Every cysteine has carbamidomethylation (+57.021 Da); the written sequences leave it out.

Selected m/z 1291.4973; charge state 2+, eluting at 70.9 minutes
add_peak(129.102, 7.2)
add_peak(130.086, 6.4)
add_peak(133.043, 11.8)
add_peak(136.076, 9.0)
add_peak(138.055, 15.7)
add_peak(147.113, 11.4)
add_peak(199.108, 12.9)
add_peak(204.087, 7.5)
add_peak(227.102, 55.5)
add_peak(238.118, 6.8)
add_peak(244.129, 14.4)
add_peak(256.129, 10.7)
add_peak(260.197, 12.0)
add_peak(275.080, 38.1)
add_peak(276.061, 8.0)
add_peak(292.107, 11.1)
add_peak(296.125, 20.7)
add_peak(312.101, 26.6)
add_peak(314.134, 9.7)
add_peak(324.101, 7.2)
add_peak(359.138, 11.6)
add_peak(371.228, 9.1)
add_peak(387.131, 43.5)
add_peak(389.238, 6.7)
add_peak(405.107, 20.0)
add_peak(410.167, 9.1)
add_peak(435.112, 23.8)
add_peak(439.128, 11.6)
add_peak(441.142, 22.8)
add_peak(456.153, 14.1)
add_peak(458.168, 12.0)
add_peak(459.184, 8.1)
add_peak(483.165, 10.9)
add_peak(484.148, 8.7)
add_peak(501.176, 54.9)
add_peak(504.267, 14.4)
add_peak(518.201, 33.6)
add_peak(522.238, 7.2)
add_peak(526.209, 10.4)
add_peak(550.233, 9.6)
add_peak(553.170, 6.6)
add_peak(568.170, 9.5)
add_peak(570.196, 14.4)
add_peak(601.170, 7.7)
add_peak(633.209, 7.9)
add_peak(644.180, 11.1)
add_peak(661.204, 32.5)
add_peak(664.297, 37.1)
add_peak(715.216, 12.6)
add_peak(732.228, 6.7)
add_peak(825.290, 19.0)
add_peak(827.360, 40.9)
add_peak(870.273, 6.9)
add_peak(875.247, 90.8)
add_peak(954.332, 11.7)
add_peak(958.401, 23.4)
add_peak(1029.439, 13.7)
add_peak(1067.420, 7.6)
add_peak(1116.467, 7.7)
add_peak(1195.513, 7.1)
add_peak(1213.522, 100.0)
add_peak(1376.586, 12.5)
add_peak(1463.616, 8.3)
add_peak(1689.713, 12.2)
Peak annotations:
147.113: y1
260.197: y2
389.238: y3
504.267: y4
664.297: y5
827.360: y6
958.401: y7
1029.439: y8
1116.467: y9
1213.522: y10
1376.586: y11
1463.616: y12
1689.713: y14
458.168: b4
129.102: y1-H2O
130.086: y1-NH3
371.228: y3-H2O
1195.513: y10-H2O
715.216: b6-NH3
875.247: b7-NH3
133.043: a1
238.118: internal PSA-H2O
256.129: internal PSA
296.125: internal PES-H2O
314.134: internal PES
387.131: internal PEC
405.107: internal CDE
435.112: internal CNC
439.128: internal YCD
501.176: internal PECN
550.233: internal PSAMY
568.170: internal YCDE
661.204: internal PECNC
136.076: imm. Y
Call: CAPECNCPESYPSAMYCDELK selected as M+1 - 90%
Intensity explained: 62%
Bonds covered: 14 of 20
Protein match: Lumican (LUM, P51884)
Taxon: Homo sapiens
Observed mass: 2580.980 Da (M+1 peak)

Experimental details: Sample: Homo sapiens. Sample details: strain: normal human dermal fibroblasts (primary); material: cell culture supernatant (secreted proteins); treatment: untreated control; method: label-free DDA, Q Exactive. Precursor fragmentation: HCD.